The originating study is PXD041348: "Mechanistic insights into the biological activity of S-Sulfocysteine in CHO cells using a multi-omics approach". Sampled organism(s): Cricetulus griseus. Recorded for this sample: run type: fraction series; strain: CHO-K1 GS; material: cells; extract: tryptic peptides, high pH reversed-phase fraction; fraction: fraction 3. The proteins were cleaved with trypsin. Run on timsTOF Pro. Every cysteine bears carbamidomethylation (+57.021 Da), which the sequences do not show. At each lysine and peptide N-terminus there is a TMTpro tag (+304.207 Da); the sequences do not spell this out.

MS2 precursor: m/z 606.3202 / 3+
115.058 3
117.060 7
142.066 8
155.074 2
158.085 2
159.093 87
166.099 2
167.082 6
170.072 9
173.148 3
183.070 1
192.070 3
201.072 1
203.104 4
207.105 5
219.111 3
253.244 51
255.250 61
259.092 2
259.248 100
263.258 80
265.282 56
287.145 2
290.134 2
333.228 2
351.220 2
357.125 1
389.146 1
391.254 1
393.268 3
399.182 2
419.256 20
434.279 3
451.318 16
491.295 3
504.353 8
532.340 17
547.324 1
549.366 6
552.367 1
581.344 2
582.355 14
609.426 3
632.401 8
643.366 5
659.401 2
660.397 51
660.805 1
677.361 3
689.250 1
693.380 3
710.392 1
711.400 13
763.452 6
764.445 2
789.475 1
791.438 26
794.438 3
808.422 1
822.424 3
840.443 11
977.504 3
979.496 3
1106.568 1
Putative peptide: NLQMWEEMK [99%]
PTMs: only the fixed ones | Molecular formula: C68[13C]14H131N15[15N]4O22S2 | Precursor mass error: -6.6 ppm | Cleavages seen: 8 of 8 | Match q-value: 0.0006 | Taxon: Cricetulus griseus | Order not shown by the fragments: none
Identified fragments:
115.058 3 ?
117.060 7 ?
142.066 8 ?
155.074 2 ?
158.085 2 ?
159.093 87 imm W
166.099 2 ?
167.082 6 ?
170.072 9 ?
173.148 3 ?
183.070 1 ?
192.070 3 ?
201.072 1 ?
203.104 4 ?
207.105 5 ?
219.111 3 ?
253.244 51 ?
255.250 61 ?
259.092 2 ?
259.248 100 ?
263.258 80 ?
265.282 56 ?
287.145 2 ?
290.134 2 ?
333.228 2 ?
351.220 2 ?
357.125 1 ?
389.146 1 ?
391.254 1 ?
393.268 3 ?
399.182 2 ?
419.256 20 b1
434.279 3 ?
451.318 16 y1
491.295 3 ?
504.353 8 ?
532.340 17 b2
547.324 1 ?
549.366 6 ?
552.367 1 ?
581.344 2 ?
582.355 14 y2
609.426 3 ?
632.401 8 a3
643.366 5 b3-NH3
659.401 2 ?
660.397 51 b3
660.805 1 ?
677.361 3 ?
689.250 1 ?
693.380 3 ?
710.392 1 ?
711.400 13 y3
763.452 6 ?
764.445 2 ?
789.475 1 ?
791.438 26 b4
794.438 3 ?
808.422 1 ?
822.424 3 y4-H2O
840.443 11 y4
977.504 3 ?
979.496 3 ?
1106.568 1 b6